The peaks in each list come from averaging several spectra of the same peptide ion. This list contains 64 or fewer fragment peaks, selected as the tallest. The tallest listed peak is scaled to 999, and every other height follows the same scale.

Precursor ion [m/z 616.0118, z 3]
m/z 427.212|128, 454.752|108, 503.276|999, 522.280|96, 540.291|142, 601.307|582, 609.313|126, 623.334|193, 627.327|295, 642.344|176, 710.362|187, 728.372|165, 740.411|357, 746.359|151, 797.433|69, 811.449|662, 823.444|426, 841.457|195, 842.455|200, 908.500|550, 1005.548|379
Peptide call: ISPVTEITPPPIPEDLK (prob. 90%)
Calculated monoisotopic mass: 1845.0135 Da
Intensity explained: 83%
Backbone bonds with an ion: 7 of 16
Assignments: 601.307 is y5; 811.449 is y7; 908.500 is y8; 454.752 is y8 2+; 1005.548 is y9; 503.276 is y9 2+; 823.444 is y15 2+; 627.327 is b6; 740.411 is b7; 841.457 is b8; 609.313 is b6-H2O; 427.212 is int. PVTE; 540.291 is int. PVTEI; 842.455 is b8 isotope

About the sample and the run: Sample organism: Zea mays. How were the ions fragmented? By CID.